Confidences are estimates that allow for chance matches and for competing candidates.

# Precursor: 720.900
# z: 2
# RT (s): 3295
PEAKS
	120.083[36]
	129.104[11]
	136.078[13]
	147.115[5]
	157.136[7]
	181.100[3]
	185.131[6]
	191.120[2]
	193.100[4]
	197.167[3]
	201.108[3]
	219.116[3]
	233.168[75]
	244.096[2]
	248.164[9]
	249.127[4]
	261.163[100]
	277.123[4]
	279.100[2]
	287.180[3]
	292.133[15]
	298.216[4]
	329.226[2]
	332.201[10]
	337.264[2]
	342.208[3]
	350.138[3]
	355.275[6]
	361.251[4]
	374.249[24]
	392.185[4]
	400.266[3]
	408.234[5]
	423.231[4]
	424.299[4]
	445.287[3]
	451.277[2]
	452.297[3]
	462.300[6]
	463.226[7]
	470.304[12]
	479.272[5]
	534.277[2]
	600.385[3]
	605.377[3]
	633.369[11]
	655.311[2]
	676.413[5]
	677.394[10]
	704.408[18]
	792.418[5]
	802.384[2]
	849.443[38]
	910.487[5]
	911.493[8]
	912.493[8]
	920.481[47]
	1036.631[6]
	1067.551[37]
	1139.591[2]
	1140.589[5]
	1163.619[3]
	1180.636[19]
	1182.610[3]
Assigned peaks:
ion	m/z
immonium F	120.08
y1-H2O	129.10
y1	147.12
FA-CO internal	191.12
FA internal	219.12
a2	233.17
AGD internal	244.10
y2	248.16
b2	261.16
LFA internal	332.20
y3	361.25
b3	374.25
FLF internal	408.23
y4	462.30
FLFA internal	479.27
y10++	534.28
y6	677.39
y7	792.42
y8	849.44
y9	920.48
y10	1067.55
y11-NH3	1163.62
y11	1180.64
Suggested sequence: LFLFAGDSQTITK - 0.99
PTMs: none; Molecular formula: C67H105N15O20; Matched intensity: 68%; Bond coverage: 10 of 12; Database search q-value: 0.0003; Protein match: DNA polymerase III subunit delta (CKN69_11130, A0A7Z8CYI0); Residues: 193-205

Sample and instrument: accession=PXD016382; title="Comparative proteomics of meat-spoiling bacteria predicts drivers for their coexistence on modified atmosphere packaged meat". Conditions of this sample: material: bacterial cells; medium: meat simulation medium; time: exponential growth phase. Proteins were cut into peptides with trypsin. Acquired on Q Exactive HF-X with HCD.